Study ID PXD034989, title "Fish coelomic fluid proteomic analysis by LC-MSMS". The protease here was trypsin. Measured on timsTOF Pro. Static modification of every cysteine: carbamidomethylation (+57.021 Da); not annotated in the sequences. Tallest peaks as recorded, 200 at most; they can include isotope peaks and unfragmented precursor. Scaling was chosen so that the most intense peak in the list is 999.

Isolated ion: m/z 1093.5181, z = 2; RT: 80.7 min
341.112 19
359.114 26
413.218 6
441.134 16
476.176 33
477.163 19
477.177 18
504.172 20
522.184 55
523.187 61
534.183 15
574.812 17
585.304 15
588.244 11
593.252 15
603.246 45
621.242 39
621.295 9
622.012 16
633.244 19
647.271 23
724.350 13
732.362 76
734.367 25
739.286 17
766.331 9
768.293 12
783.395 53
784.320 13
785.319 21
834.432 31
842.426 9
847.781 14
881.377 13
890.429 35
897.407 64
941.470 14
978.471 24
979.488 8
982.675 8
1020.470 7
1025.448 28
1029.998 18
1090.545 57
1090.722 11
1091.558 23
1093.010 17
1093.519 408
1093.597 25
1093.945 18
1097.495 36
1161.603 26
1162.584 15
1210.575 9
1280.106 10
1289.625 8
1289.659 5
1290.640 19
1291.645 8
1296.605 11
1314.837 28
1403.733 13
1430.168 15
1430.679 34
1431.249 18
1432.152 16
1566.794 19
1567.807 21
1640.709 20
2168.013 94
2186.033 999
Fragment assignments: 413.218 y(3) +HEK, 585.304 y(5) +TA, 732.362 y(6) +F, 890.429 y(8) +SA, 1090.545 y(10) +IS, 1161.603 y(11) +A, 1289.625 y(12) +Q, 783.395 y(14)(2+) +YL, 359.114 b(3) +EDN, 522.184 b(4) +Y, 621.242 b(5) +V, 784.320 b(6) +Y, 897.407 b(7) +L, 1025.448 b(8) +Q, 1296.605 b(11) +AIS, 1020.470 b(18)(2+), 341.112 b(3)-H2O, 504.172 b(4)-H2O, 603.246 b(5)-H2O, 593.252 a(5), 1093.519 p(2+), 2186.033 p, 1091.558 y(10) isotope
ID: EDNYVYLQAISSAFTAHEK
Reliability: 0.99
Modifications: none
Formula: C98H144N24O33
Monoisotopic mass: 2185.0328 Da
Explained intensity: 68%
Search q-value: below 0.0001
Residues whose order the peaks leave open: E1-N3, I10-S11, S12-A13, T15-A16, H17-E18